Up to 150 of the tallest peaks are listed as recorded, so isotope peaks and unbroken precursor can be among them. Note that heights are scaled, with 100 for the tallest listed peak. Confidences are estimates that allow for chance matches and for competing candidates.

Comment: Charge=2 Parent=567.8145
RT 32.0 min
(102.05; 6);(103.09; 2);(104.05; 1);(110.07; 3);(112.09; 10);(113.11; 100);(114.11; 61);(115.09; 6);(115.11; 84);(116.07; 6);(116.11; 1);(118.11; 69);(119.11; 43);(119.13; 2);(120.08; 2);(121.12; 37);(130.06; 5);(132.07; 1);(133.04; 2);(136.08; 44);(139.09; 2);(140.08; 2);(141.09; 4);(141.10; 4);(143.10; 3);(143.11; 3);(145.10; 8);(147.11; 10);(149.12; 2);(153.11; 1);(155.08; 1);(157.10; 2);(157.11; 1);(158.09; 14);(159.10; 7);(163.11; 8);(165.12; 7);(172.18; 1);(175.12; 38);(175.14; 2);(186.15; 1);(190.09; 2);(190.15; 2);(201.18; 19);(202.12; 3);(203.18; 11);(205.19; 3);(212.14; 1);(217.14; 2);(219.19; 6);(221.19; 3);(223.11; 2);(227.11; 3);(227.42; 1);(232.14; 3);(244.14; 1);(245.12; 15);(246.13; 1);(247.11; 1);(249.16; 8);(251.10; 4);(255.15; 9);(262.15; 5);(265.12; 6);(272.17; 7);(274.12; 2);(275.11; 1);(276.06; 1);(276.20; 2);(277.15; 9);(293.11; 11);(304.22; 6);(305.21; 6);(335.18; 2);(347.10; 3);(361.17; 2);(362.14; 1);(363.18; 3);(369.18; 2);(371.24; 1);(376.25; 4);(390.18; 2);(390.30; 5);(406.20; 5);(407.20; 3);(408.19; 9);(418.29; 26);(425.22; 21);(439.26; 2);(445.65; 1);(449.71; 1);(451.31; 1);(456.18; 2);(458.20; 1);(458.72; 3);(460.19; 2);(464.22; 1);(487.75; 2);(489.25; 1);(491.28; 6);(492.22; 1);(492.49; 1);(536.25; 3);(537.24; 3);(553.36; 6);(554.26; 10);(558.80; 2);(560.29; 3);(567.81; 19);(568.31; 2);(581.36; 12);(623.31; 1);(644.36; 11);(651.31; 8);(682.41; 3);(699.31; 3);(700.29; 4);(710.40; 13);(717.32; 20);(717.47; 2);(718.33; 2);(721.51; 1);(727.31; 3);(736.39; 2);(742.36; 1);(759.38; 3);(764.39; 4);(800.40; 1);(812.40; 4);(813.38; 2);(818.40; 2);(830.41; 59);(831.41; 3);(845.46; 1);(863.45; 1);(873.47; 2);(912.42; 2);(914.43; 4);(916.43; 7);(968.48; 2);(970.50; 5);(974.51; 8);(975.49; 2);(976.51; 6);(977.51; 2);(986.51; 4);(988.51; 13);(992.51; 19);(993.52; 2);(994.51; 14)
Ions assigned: 175.12 is y1, 272.17 is y2, 371.24 is y3, 644.36 is y5, 759.38 is y6, 376.25 is b1, 491.28 is b2, 651.31 is b3, 764.39 is b4, 863.45 is b5, 157.11 is y1-H2O, 158.09 is y1-NH3, 255.15 is y2-NH3, 742.36 is y6-NH3, 845.46 is b5-H2O, 623.31 is a3, 736.39 is a4, 112.09 is R-NH3 immonium, 133.04 is C(cam) immonium, 305.21 is whole tag, 113.11 is reporter ion, 114.11 is reporter ion, 115.11 is reporter ion, 116.11 is reporter ion, 118.11 is reporter ion, 119.11 is reporter ion, 121.12 is reporter ion
Putative IDs:
1) [+304.2054]-ADC[+57.0215]LVPR | fairly confident
PTMs: an iTRAQ 8-plex tag on the N-terminus and carbamidomethylation on C3 | Elemental formula: C41[13C]7H83N14[15N]O14S | Calculated mass: 1133.6170 Da | Mass error: -2.2 ppm | Cleavages seen: 6 of 6 | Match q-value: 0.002 | Measured neutral mass: 1133.614 Da

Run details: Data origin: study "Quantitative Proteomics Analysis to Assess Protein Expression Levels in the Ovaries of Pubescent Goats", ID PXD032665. The specimen is from Capra hircus. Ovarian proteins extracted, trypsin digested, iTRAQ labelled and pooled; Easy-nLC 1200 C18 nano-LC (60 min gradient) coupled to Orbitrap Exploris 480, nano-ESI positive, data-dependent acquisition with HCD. Sample conditions: strain: Anhui white goat; material: ovary; itraq mix: prepubertal and pubertal ovaries. The protease here was trypsin.